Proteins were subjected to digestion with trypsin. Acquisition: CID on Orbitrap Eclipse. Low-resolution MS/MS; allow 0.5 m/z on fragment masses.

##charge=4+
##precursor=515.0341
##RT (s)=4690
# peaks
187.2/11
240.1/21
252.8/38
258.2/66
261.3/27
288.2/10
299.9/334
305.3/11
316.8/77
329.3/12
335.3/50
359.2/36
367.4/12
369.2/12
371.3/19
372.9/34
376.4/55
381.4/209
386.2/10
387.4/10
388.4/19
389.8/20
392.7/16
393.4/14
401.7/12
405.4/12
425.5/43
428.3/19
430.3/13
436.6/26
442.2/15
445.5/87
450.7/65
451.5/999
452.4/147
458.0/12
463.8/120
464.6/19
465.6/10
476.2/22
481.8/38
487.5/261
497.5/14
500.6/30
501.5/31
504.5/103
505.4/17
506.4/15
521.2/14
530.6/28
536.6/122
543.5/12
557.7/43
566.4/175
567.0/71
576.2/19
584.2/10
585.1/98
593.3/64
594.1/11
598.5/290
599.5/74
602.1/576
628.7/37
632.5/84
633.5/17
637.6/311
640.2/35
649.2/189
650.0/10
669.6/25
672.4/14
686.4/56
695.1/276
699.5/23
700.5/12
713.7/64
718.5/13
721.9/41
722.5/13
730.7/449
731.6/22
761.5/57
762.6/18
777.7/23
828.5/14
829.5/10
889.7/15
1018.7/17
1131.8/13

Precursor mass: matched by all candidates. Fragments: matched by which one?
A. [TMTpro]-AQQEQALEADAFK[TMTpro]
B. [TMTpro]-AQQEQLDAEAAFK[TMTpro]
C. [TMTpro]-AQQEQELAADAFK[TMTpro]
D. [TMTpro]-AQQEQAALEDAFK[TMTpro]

Choice C, [TMTpro]-AQQEQELAADAFK[TMTpro]. Looking at matched b and y ions, we get 16 for A, 14 for B, 19 for C and 15 for D.

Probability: 0.99
Peak assignments:
451.5	y1
602.1	b8++
730.7	b11++
299.9	y2++
637.6	b9++
598.5	y2
695.1	b10++
487.5	b2-NH3
381.4	b4++
649.2	y9++
566.4	b7++
452.4	y1 13C
463.8	y6++
504.5	b2
585.1	y8++
445.5	b5++
632.5	b3
599.5	y2 13C
713.7	y10++
761.5	b4
376.4	b1
335.3	y3++
669.6	y3
777.7	y11++
762.6	b4 13C
505.4	b2 13C
633.5	b3 13C